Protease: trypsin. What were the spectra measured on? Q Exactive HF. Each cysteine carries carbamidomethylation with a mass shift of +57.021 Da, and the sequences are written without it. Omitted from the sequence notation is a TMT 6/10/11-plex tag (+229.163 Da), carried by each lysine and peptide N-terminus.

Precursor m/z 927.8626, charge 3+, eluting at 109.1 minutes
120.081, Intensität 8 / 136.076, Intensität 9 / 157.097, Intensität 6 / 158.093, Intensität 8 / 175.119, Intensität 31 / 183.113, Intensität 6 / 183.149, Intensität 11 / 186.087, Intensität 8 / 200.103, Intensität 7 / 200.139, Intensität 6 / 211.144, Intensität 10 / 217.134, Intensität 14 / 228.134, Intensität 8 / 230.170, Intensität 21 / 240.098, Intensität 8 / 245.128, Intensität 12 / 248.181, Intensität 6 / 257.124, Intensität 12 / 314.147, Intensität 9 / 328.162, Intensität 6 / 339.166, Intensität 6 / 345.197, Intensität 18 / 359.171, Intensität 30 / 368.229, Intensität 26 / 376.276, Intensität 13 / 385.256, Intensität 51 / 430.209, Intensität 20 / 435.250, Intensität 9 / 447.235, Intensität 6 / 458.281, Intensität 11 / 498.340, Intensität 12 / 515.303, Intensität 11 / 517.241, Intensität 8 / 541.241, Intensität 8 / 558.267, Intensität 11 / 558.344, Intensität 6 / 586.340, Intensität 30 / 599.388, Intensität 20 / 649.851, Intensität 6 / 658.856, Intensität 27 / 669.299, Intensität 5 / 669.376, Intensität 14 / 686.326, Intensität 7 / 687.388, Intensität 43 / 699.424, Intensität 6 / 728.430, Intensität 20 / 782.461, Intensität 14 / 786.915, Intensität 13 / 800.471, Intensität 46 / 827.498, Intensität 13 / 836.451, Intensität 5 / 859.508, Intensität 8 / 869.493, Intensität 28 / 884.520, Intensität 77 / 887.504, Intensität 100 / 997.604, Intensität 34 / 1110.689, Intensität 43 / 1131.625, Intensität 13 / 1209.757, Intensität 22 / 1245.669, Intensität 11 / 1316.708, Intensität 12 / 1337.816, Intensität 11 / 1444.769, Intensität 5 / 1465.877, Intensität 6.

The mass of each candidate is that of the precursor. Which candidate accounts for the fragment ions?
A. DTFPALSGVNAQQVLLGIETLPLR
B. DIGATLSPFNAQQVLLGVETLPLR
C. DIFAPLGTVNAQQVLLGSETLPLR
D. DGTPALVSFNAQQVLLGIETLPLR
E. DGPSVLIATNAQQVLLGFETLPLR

Chosen: B (DIGATLSPFNAQQVLLGVETLPLR).

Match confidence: near certain
Assigned peaks: 120.081 Imm-F, 157.097 int GV, 158.093 y1-NH3, 175.119 y1, 183.149 int LP-CO, 186.087 int NA, 200.103 int AQ, 200.139 int QV-CO, 211.144 int LP, 217.134 int PF-CO, 228.134 int QV, 230.170 cleaved tag, 245.128 int PF, 257.124 int QQ, 314.147 int NAQ, 328.162 int AQQ, 345.197 b1, 359.171 int PFN, 368.229 y3-NH3, 385.256 y3, 430.209 int PFNA, 458.281 b2, 498.340 y4, 515.303 b3, 558.267 int PFNAQ, 558.344 a4, 586.340 b4, 599.388 y5, 669.376 b5-H2O, 686.326 int PFNAQQ, 687.388 b5, 728.430 y6, 782.461 b6-H2O, 800.471 b6, 827.498 y7, 859.508 a7, 869.493 b7-H2O, 884.520 y8, 887.504 b7, 997.604 y9, 1110.689 y10, 1131.625 b9, 1209.757 y11, 1245.669 b10, 1316.708 b11, 1337.816 y12, 1444.769 b12, 1465.877 y13